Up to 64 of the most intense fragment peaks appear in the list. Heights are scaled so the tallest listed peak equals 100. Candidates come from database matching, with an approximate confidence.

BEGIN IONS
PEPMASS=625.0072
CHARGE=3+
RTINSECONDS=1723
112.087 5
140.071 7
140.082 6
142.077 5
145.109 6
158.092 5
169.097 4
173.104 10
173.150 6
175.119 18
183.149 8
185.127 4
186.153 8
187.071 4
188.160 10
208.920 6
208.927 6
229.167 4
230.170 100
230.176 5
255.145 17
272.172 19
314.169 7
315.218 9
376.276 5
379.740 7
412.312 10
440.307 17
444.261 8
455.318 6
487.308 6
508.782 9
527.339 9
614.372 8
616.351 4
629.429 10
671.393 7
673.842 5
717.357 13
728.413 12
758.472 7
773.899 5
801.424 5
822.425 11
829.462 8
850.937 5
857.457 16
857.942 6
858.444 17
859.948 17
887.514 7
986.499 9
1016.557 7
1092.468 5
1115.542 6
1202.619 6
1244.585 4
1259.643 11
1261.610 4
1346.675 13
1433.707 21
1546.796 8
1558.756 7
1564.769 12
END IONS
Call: (tmt)-PLSSGGEEEEK(tmt)PR, confident
Theoretical neutral mass: 1871.9995 Da
Intensity explained: 70%
Cleavages seen: 12 of 12
Organism: Homo sapiens
Observed mass: 1872.000 Da
Order taken from the database: none
Identified fragments: cleaved tag = 230.170, y11 = 1433.707, y2 = 272.172, y1 = 175.119, y2-NH3 = 255.145, b2 = 440.307, b7 = 857.457, y10 = 1346.675, y11^2 = 717.357, b6 = 728.413, y9 = 1259.643, a2 = 412.312, y3 = 629.429, b3 = 527.339, b8 = 986.499, y3^2 = 315.218, y6^2 = 508.782, a7 = 829.462, b4 = 614.372, y12 = 1546.796, y5^2 = 444.261, b5 = 671.393, y4^2 = 379.740, y5 = 887.514, y4 = 758.472, y6 = 1016.557, y8 = 1202.619, int(EK(tmt)) = 487.308, int(K(tmt)P) = 455.318, b9 = 1115.542, y1-NH3 = 158.092, y10^2 = 673.842, y12^2 = 773.899, R-NH3 immonium = 112.087, b11^2 = 801.424, b10 = 1244.585, int(GE) = 187.071, int(EEK(tmt)) = 616.351

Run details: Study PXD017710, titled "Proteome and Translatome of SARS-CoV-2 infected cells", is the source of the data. The sample was sourced from Homo sapiens. Sample details: run type: fraction series; material: cells; fraction: 2. The peptides come from proteins digested with trypsin. How were the spectra acquired? On Q Exactive HF, using HCD.